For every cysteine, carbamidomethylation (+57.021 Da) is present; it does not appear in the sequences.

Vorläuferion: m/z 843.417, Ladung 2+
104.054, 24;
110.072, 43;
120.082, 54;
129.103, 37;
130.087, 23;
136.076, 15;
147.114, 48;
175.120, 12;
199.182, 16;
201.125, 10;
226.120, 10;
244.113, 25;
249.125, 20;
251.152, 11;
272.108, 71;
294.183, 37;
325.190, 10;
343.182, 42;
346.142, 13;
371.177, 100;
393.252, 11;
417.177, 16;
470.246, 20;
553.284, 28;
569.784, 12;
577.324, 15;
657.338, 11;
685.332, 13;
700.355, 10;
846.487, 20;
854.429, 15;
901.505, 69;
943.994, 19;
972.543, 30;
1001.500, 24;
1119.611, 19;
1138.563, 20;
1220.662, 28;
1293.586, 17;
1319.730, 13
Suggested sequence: EFSALHFTGSTDVFK
Probability correct: 90%
Calculated mass: 1684.8097 Da | Matched intensity: 40% | Bond coverage: 6 of 14 | Protein: Multifunctional fusion protein (PUT2, Q5AK46) | Species: Candida albicans | Residues whose order the peaks leave open: E1-L5, T8-D12
Annotated peaks: 110.072 Imm-H, 120.082 Imm-F, 129.103 y1-H2O, 130.087 y1-NH3, 147.114 y1, 249.125 a2, 294.183 y2, 346.142 b3-H2O, 393.252 y3, 417.177 b4-H2O, 569.784 y10^2, 657.338 a6, 685.332 b6, 854.429 y8, 1001.500 y9, 1138.563 y10, 1293.586 b12

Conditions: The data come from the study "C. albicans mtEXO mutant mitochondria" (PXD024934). Material from Candida albicans was analysed. Sample details: material: isolated mitochondria; extract: FASP trypsin digest. Protease for the digest: trypsin. Peptides were fragmented with HCD and the spectra were recorded on LTQ Orbitrap Elite.